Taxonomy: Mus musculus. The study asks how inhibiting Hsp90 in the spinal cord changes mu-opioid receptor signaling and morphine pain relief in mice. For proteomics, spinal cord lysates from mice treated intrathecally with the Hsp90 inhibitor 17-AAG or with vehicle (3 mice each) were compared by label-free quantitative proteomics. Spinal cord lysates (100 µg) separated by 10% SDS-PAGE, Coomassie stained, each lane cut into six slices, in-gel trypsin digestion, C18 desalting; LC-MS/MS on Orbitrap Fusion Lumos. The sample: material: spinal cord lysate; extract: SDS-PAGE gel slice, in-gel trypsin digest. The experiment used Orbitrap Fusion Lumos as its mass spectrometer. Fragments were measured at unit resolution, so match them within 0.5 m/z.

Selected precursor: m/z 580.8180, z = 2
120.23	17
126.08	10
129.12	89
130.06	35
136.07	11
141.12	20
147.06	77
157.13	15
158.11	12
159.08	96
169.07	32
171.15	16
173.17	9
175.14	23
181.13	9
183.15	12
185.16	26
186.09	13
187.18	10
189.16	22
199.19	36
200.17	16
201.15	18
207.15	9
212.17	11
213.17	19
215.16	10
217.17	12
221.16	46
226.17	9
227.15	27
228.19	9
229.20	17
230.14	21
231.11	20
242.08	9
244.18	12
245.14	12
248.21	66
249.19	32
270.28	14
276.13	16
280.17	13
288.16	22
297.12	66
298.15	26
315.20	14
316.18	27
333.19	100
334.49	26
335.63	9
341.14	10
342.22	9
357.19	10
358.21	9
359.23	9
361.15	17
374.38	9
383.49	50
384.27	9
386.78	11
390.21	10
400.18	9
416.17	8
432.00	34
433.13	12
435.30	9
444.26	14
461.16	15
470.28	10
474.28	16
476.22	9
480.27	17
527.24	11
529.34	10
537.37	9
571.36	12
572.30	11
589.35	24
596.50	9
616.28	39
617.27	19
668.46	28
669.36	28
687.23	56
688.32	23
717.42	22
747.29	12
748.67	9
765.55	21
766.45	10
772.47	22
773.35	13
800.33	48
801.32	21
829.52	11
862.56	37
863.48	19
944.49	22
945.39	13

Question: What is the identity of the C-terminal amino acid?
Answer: Residue: lysine (K).

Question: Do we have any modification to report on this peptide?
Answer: Yes - dehydration on the N-terminus.

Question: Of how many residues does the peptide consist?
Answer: Residues: 10.

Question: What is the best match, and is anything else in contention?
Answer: [Dehydrated]-EGQFKDIITK
Assignment confidence: 99%

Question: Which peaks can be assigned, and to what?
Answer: 129.12 is y1-H2O; 141.12 is a2; 147.06 is y1; 169.07 is b2; 230.14 is y2-H2O; 248.21 is y2; 280.17 is b3-NH3; 297.12 is b3; 361.15 is y3; 416.17 is a4; 444.26 is b4; 474.28 is y4; 571.36 is y5-H2O; 589.35 is y5; 687.23 is b6; 688.32 is b6+i; 717.42 is y6; 800.33 is b7; 801.32 is b7+i

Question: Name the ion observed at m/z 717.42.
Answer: The signal at m/z 717.42 corresponds to y6, namely the last 6 residues (KDIITK), charge 1+.